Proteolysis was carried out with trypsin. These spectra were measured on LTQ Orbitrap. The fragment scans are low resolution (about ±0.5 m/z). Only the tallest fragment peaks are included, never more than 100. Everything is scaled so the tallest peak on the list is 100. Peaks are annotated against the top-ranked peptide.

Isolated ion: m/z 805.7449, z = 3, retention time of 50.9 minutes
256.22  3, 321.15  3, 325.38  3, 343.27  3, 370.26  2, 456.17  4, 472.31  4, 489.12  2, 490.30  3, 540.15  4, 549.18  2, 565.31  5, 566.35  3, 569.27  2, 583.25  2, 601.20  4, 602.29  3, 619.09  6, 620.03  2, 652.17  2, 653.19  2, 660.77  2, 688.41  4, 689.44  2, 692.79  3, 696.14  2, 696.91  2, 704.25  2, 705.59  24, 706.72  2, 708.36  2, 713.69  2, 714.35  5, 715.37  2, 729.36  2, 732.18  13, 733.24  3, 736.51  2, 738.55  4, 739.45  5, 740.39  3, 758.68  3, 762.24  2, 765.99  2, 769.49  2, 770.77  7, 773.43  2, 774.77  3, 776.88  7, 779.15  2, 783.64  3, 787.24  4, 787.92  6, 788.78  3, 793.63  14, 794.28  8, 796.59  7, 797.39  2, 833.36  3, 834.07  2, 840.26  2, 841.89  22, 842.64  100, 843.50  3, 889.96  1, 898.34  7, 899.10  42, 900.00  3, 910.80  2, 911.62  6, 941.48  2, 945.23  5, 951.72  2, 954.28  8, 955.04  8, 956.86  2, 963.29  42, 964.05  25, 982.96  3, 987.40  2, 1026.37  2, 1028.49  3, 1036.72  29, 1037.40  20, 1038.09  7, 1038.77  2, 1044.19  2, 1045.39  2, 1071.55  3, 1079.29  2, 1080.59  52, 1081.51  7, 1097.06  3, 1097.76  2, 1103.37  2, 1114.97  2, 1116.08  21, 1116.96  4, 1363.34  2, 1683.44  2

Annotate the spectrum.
[(321.15, "y3"), (370.26, "y7++"), (456.17, "y9++"), (490.30, "b5"), (601.20, "b6-H2O"), (619.09, "b6"), (620.03, "b6 isotope"), (705.59, "y14-H2O++"), (732.18, "b7"), (733.24, "b7 isotope"), (739.45, "y7"), (740.39, "y7 isotope"), (793.63, "y16++"), (842.64, "y17++"), (899.10, "y18++"), (963.29, "y19++"), (1026.37, "y10"), (1036.72, "y20++"), (1080.59, "y21++"), (1116.08, "y22++")]

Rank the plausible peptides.
SPASFEIPASTTEADGDGLNK[+6.0201]PAK[+6.0201]
Reliability: 99%

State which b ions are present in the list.
b5, b6 and b7.

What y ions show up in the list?
y3, y7, y9, y10, y16, y17, y18, y19, y20, y21 and y22.

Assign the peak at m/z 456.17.
m/z 456.17 corresponds to y9++, i.e. the last 9 residues (GDGLNKPAK), charge 2+.